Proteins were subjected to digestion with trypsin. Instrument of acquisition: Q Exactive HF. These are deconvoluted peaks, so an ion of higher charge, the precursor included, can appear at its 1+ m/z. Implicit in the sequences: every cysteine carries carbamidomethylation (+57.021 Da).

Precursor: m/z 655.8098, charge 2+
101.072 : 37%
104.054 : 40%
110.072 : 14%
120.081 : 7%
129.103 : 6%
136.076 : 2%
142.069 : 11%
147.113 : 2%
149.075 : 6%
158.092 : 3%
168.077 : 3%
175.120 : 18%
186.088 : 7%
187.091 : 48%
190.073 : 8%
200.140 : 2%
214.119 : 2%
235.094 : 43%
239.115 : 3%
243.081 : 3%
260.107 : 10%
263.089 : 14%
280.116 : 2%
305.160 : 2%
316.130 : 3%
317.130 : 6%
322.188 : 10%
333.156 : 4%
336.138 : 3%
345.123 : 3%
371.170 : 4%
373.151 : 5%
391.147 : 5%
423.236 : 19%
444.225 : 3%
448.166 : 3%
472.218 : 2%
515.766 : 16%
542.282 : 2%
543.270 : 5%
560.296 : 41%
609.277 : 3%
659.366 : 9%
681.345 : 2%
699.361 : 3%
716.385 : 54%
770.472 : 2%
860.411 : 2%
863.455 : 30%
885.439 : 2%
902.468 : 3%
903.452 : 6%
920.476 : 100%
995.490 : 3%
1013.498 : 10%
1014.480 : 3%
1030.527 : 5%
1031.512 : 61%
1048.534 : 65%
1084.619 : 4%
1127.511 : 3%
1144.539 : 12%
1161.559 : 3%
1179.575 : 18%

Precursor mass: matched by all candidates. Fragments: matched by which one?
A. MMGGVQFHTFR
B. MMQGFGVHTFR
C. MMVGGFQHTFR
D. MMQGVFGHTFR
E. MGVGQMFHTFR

Best fit: B

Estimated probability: 0.99
What each peak is: 175.120 y1 | 322.188 y2 | 423.236 y3 | 560.296 y4 | 659.366 y5 | 716.385 y6 | 863.455 y7 | 920.476 y8 | 1048.534 y9 | 1179.575 y10 | 263.089 b2 | 391.147 b3 | 448.166 b4 | 158.092 y1-NH3 | 305.160 y2-NH3 | 542.282 y4-H2O | 543.270 y4-NH3 | 699.361 y6-NH3 | 902.468 y8-H2O | 903.452 y8-NH3 | 1030.527 y9-H2O | 1031.512 y9-NH3 | 515.766 y9-H2O++ | 1161.559 y10-H2O | 235.094 a2 | 186.088 QG internal | 239.115 HT internal | 260.107 MQ internal | 317.130 MQG internal | 333.156 QGF internal | 101.072 Q immonium | 104.054 M immonium | 110.072 H immonium | 120.081 F immonium